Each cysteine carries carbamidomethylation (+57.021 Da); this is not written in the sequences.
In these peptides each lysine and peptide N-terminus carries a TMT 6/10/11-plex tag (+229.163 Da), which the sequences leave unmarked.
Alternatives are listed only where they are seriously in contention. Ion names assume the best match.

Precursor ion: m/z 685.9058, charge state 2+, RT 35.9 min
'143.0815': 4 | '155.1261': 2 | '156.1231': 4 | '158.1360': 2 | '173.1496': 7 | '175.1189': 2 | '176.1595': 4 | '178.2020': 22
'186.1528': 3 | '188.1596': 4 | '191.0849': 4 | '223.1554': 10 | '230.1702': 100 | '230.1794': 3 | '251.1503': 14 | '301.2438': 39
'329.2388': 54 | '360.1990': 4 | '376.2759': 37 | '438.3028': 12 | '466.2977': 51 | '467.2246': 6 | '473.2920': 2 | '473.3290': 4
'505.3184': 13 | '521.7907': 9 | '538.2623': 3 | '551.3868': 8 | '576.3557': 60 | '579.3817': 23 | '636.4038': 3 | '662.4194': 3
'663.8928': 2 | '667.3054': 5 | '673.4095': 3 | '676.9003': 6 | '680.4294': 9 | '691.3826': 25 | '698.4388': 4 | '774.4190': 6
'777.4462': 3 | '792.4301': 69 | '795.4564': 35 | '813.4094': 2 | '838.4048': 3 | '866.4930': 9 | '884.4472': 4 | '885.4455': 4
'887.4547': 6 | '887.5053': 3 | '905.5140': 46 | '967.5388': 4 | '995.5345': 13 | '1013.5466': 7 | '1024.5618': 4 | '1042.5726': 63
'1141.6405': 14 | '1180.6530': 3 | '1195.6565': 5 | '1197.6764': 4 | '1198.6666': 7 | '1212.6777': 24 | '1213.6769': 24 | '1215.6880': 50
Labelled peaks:
| m/z | ion |
|---|---|
| 223.1554 | internal-HL-CO |
| 230.1702 | intact tag |
| 251.1503 | internal-HL |
| 301.2438 | a1 |
| 329.2388 | b1 |
| 376.2759 | y1 |
| 438.3028 | a2 |
| 466.2977 | b2 |
| 467.2246 | internal-HLTD |
| 505.3184 | y2 |
| 521.7907 | y7++ |
| 551.3868 | a3 |
| 576.3557 | y3 |
| 579.3817 | b3 |
| 662.4194 | b4-H2O |
| 676.9003 | parent-H2O++ |
| 680.4294 | b4 |
| 691.3826 | y4 |
| 774.4190 | y5-H2O |
| 777.4462 | b5-H2O |
| 792.4301 | y5 |
| 795.4564 | b5 |
| 866.4930 | b6 |
| 887.5053 | y6-H2O |
| 905.5140 | y6 |
| 967.5388 | a7 |
| 995.5345 | b7 |
| 1024.5618 | y7-H2O |
| 1042.5726 | y7 |
What it could be: {"VHLTDAEK": "99%"}
Modified residues: only the fixed ones; Molecular formula: C55[13C]8H105N13[15N]2O18; Calculated mass: 1369.7971 Da; Error: -0.0 ppm

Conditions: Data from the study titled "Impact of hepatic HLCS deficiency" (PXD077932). Sample origin: Mus musculus. Recorded for this sample: run type: fraction series; material: liver; genotype: Hlcs floxed; time: 24 h fasted; tmt mix: eGFP-injected control and iCre-injected Hlcs liver knockout; fraction: 5. Proteolytic enzyme: trypsin. For these measurements the instrument was Orbitrap Fusion Lumos and fragmentation was done by HCD.